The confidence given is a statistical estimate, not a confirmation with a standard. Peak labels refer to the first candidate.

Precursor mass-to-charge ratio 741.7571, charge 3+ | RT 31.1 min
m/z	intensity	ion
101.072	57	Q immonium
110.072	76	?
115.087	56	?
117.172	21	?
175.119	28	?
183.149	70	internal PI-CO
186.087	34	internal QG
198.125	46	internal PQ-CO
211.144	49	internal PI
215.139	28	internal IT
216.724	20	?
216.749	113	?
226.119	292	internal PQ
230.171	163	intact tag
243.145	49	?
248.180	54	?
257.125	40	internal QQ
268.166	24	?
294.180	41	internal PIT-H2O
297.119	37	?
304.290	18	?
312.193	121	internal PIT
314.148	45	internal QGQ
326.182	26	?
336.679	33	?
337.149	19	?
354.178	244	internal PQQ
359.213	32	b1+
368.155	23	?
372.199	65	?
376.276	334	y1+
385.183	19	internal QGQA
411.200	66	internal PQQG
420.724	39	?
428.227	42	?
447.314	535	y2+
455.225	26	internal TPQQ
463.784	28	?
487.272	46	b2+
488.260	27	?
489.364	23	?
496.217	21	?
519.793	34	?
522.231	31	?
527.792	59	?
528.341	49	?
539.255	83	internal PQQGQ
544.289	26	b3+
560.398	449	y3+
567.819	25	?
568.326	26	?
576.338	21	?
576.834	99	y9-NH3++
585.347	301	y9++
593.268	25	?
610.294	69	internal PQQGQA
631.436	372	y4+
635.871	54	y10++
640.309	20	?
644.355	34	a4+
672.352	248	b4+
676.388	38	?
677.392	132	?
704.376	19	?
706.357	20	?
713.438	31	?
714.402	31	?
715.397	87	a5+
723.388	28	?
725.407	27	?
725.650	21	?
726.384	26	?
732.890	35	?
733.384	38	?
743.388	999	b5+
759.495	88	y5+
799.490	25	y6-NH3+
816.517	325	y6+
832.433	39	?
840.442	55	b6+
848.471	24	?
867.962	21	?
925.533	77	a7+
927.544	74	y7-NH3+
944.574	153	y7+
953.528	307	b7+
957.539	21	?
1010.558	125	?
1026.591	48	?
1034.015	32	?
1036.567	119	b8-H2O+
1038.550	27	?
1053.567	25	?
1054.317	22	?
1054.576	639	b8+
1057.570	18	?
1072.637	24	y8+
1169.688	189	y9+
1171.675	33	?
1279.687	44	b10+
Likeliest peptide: [+229.1629]-EQGQAPITPQQGQALAK[+229.1629], firm, 99%
Molecular formula: C91[13C]8H165N25[15N]2O30 | Monoisotopic mass: 2222.2425 Da | Intensity explained: 78% | Backbone bonds with an ion: 16 of 16 | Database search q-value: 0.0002

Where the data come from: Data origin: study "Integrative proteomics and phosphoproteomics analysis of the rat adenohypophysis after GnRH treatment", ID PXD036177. Biological source: Rattus norvegicus. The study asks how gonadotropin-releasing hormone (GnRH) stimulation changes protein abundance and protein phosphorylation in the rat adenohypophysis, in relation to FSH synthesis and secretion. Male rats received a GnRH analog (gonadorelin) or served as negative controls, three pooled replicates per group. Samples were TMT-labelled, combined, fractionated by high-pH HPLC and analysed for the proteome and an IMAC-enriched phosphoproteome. The sample: material: adenohypophysis; multiplexed conditions: negative control and GnRH (gonadorelin) treated. Digestion enzyme: trypsin. Acquisition details: instrument Q Exactive HF, fragmentation HCD.